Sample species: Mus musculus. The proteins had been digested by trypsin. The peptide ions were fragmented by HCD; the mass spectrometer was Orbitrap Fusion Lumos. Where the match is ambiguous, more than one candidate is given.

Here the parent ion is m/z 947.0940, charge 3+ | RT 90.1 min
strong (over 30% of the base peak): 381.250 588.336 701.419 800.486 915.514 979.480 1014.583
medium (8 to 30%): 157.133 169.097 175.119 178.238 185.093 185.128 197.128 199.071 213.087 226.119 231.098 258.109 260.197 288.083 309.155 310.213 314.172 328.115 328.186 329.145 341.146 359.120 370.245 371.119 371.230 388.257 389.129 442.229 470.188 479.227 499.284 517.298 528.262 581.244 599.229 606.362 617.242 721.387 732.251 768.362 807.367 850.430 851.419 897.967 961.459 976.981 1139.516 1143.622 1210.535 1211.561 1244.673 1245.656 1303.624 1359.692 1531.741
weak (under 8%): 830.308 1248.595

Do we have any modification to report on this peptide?
Yes; phosphorylation on T4 and carbamidomethylation on C10.

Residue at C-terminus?
Lysine (K)

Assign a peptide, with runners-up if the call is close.
ALLT[Phospho]PQDEEC[Carbamidomethyl]ADGDTEVDVIAEQLK, almost certain

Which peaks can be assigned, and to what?
157.133 [a2], 185.128 [b2], 213.087 [internal TE-H2O], 226.119 [internal PQ], 231.098 [internal TE], 258.109 [internal EQ], 260.197 [y2], 288.083 [internal DGD], 314.172 [internal VDV], 328.186 [internal DVI], 329.145 [internal AEQ], 341.146 [internal PQD], 359.120 [internal ADGD], 370.245 [y3-H2O], 371.230 [y3-NH3], 381.250 [b4-H3PO4], 388.257 [y3], 389.129 [internal DGDT], 442.229 [internal IAEQ], 470.188 [internal PQDE], 479.227 [b4], 499.284 [y4-H2O], 517.298 [y4], 588.336 [y5], 599.229 [internal PQDEE], 606.362 [b6-H3PO4], 701.419 [y6], 721.387 [b7-H3PO4], 800.486 [y7], 850.430 [b8-H3PO4], 915.514 [y8], 979.480 [b9-H3PO4], 1014.583 [y9], 1143.622 [y10], 1210.535 [b11-H3PO4], 1244.673 [y11], 1359.692 [y12], 1531.741 [y14]

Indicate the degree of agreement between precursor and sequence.
The calculated m/z equals 947.0912; accordingly, the error equals +2.9 ppm.